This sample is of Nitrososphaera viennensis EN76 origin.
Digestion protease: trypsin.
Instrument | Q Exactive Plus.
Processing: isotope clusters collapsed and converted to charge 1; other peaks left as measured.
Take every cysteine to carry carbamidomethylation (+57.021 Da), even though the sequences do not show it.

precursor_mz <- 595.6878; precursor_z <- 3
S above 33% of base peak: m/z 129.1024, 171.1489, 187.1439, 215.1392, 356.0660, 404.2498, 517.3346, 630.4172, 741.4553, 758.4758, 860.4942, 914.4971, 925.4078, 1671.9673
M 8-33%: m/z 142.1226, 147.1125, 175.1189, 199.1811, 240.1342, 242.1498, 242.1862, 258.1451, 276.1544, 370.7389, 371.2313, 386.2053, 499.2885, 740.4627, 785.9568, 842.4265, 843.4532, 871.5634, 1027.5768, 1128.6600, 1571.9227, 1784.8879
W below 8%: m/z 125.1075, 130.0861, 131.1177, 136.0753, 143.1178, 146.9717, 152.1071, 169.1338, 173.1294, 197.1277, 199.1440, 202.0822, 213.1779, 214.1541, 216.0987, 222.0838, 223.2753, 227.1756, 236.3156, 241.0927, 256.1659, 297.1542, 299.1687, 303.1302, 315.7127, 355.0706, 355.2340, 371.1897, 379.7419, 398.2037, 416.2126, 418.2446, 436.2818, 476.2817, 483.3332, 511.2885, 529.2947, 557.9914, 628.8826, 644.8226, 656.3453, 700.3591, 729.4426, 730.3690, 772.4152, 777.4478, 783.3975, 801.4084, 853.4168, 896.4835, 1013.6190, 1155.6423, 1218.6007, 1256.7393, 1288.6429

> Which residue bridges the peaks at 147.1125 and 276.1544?
The peaks are 129.0419 apart, matching glutamate (E) with residue mass 129.0426.

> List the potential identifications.
1. LTNSLKDAAIQILKEK: confident

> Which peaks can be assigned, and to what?
147.1125 [y1]; 276.1544 [y2]; 404.2498 [y3]; 517.3346 [y4]; 630.4172 [y5]; 315.7127 [y5(2+)]; 758.4758 [y6]; 379.7419 [y6(2+)]; 871.5634 [y7]; 436.2818 [y7(2+)]; 1013.6190 [y9]; 1128.6600 [y10]; 1256.7393 [y11]; 628.8826 [y11(2+)]; 785.9568 [y14(2+)]; 1671.9673 [y15]; 557.9914 [y15(3+)]; 215.1392 [b2]; 416.2126 [b4]; 529.2947 [b5]; 772.4152 [b7]; 843.4532 [b8]; 914.4971 [b9]; 1027.5768 [b10]; 1155.6423 [b11]; 129.1024 [y1-H2O]; 130.0861 [y1-NH3]; 258.1451 [y2-H2O]; 740.4627 [y6-H2O]; 741.4553 [y6-NH3]; 370.7389 [y6-H2O(2+)]; 371.2313 [y6-NH3(2+)]; 777.4478 [y14-NH3(2+)]; 197.1277 [b2-H2O]; 398.2037 [b4-H2O]; 511.2885 [b5-H2O]; 896.4835 [b9-H2O]; 187.1439 [a2]; 199.1811 [internal IL-CO]; 202.0822 [internal NS]; 214.1541 [internal IQ-CO]; 216.0987 [internal TN]; 227.1756 [internal IL]; 242.1498 [internal IQ]; 242.1862 [internal LK]; 256.1659 [internal AAI]; 303.1302 [internal TNS]; 355.2340 [internal IQI]; 371.1897 [internal DAAI]; 386.2053 [internal KDAA]